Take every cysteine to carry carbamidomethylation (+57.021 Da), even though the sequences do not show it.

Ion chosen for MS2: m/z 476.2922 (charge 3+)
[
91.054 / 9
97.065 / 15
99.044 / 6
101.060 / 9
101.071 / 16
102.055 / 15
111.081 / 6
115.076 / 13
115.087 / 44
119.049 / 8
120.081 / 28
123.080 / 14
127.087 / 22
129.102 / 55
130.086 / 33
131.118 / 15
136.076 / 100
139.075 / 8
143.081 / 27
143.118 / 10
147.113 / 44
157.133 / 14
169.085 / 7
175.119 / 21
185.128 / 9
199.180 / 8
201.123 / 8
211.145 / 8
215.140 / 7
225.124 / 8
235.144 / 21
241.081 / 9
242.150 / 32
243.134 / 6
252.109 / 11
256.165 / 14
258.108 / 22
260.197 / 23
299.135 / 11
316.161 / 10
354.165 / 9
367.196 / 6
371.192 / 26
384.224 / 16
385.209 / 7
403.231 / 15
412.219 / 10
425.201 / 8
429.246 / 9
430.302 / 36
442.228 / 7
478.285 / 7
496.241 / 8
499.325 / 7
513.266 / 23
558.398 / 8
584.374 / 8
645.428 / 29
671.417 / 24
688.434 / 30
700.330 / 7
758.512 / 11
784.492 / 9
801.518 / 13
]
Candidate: AALQELLSK[Carbamyl]GLIK
P(correct): 95%
Molecular formula: C64H115N17O19 | Bonds covered: 9 of 12 | Species: Homo sapiens | Observed mass: 1425.855 Da
Fragment ions: imm Q 101.071, imm E 102.055, a2 115.087, y1-H2O 129.102, y1-NH3 130.086, b2 143.081, y1 147.113, b3 256.165, y2 260.197, int SK[Carbamyl]G 316.161, b4-NH3 367.196, int LQE 371.192, b4 384.224, int LSK[Carbamyl]G 429.246, y4 430.302, int ALQE 442.228, b5-NH3 496.241, b5 513.266, y5-NH3 584.374, y6 688.434, y7-NH3 784.492, y7 801.518

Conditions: Taxon: Homo sapiens. The proteins were cleaved with trypsin. The peptide ions were fragmented by HCD.